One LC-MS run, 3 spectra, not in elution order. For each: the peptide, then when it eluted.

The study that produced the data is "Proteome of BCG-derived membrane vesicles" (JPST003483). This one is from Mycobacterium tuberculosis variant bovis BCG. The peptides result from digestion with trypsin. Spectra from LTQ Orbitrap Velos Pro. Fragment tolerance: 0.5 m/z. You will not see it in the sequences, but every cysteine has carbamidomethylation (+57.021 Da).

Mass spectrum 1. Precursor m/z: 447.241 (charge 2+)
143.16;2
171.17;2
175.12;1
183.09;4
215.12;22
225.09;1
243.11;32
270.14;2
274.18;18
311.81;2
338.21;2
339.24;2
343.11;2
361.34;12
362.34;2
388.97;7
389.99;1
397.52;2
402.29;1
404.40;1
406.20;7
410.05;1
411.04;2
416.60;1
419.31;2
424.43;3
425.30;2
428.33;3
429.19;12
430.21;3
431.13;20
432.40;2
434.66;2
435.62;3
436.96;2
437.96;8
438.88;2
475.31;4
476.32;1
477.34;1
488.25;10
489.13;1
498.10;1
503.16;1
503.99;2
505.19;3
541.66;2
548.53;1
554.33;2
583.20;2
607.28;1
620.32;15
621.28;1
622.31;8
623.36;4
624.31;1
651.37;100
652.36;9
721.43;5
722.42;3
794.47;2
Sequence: VE(+14.02)YVDVR [90%]
Annotated peaks:
274.18,y2
488.25,y4
651.37,y5
794.47,y6
243.11,b2
406.20,b3
505.19,b4
620.32,b5
215.12,a2
489.13,y4 iso1
621.28,b5 iso1
652.36,y5 iso1
Retention time: 25.9 min

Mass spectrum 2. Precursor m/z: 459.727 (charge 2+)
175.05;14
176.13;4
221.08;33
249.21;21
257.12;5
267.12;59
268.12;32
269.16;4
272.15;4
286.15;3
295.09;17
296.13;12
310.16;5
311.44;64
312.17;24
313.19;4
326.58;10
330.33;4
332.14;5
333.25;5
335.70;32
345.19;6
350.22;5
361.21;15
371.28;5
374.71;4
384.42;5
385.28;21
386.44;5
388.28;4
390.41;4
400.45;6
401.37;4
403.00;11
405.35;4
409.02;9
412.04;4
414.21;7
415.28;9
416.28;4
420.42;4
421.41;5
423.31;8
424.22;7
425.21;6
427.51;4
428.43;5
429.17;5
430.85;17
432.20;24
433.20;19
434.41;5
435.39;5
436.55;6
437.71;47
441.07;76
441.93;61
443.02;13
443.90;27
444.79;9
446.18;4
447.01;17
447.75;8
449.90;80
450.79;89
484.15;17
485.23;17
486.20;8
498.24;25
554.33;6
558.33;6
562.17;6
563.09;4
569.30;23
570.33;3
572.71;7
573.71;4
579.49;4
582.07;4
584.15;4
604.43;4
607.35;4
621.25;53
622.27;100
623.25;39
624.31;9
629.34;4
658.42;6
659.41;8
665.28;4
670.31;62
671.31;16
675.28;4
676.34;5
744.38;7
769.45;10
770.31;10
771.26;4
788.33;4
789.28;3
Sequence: TFTAHADR [99%]
Annotated peaks:
175.05,y1
361.21,y3
498.24,y4
569.30,y5
670.31,y6
335.70,y6 2+
249.21,b2
350.22,b3
558.33,b5
629.34,b6
744.38,b7
272.15,y2-H2O
332.14,b3-H2O
221.08,a2
450.79,precursor-H2O 2+
570.33,y5 iso1
671.31,y6 iso1
Retention time: 22.3 min

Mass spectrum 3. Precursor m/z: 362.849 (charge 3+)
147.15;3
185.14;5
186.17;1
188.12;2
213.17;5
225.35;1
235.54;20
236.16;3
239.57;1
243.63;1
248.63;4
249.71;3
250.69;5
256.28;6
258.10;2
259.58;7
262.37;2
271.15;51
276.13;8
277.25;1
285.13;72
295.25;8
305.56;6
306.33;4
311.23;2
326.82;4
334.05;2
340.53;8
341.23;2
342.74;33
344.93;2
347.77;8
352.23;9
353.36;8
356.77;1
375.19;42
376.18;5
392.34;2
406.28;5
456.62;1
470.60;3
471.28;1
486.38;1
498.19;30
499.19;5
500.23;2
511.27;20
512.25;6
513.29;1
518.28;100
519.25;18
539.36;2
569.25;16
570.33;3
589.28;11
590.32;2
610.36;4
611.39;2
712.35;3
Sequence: SHCIAE(+14.02)VEK [90%]
Annotated peaks:
147.15,y1
276.13,y2
375.19,y3
188.12,y3 2+
518.28,y4
259.58,y4 2+
589.28,y5
295.25,y5 2+
498.19,b4
569.25,b5
285.13,b5 2+
712.35,b6
406.28,b7 2+
258.10,y2-H2O
342.74,y6-H2O 2+
347.77,b6-H2O 2+
376.18,y3 iso1
499.19,b4 iso1
519.25,y4 iso1
570.33,b5 iso1
590.32,y5 iso1
Retention time: 19.8 min